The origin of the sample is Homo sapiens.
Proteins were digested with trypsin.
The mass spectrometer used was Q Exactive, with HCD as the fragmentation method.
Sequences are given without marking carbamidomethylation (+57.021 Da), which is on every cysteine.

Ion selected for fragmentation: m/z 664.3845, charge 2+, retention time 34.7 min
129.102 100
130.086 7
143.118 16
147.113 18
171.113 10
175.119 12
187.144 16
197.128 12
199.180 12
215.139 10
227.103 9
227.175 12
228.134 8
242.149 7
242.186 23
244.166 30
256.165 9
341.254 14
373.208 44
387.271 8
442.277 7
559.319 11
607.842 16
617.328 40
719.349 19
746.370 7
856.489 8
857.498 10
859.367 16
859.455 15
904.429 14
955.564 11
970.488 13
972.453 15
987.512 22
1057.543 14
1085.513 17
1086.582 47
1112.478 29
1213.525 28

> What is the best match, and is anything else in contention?
LKVQLEPFPEK
Confidence: very high
Runners-up: none in contention

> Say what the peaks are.
129.10 y1-H2O, 130.09 y1-NH3, 147.11 y1, 242.19 b2, 341.25 b3, 373.21 y3, 607.84 y10²⁺, 617.33 y5, 746.37 y6, 859.46 y7, 955.56 b8, 970.49 y8-NH3, 987.51 y8, 1086.58 y9

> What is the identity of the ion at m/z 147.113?
The signal at m/z 147.113 corresponds to y1, namely the last residue (K), charge 1+.